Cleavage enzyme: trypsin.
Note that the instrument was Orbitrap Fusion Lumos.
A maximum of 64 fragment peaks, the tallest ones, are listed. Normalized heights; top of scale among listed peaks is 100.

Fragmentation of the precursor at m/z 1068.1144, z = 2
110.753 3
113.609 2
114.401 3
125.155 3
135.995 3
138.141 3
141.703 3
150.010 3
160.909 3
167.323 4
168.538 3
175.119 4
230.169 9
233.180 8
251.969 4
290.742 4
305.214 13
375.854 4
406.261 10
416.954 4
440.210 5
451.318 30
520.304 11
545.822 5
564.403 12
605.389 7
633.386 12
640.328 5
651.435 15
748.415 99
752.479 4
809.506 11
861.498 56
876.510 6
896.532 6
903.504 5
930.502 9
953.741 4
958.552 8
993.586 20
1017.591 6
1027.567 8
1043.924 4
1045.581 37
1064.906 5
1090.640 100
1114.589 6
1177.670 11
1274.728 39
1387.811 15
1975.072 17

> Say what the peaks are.
451.318 y1 +K[TMTpro], 564.403 y2 +L, 651.435 y3 +S, 752.479 y4 +T, 809.506 y5 +G, 896.532 y6 +S, 993.586 y7 +P, 1090.640 y8 +P, 545.822 y8(2+), 1177.670 y9 +S, 1274.728 y10 +P, 1387.811 y11 +L, 406.261 b1 +[TMTpro]-T, 520.304 b3 +GG, 633.386 b4 +L, 748.415 b5 +D, 861.498 b6 +L, 958.552 b7 +P, 1045.581 b8 +S, 1027.567 b8-H2O, 605.389 a4, 1017.591 a8, 440.210 int. PPSGT, 305.214 cleaved tag

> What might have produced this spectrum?
[TMTpro]-TGGLDLPSPPSGTSLK[TMTpro] (prob. 99%)

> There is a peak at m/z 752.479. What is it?
Peak at m/z 752.479, assigned y4: the last 4 residues (TSLK), charge 1+.

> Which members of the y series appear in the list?
y1, y2, y3, y4, y5, y6, y7, y8, y9, y10 and y11.

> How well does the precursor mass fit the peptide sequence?
By calculation the m/z is 1068.1138, which means an error of +0.5 ppm.

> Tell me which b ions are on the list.
b1, b3, b4, b5, b6, b7 and b8.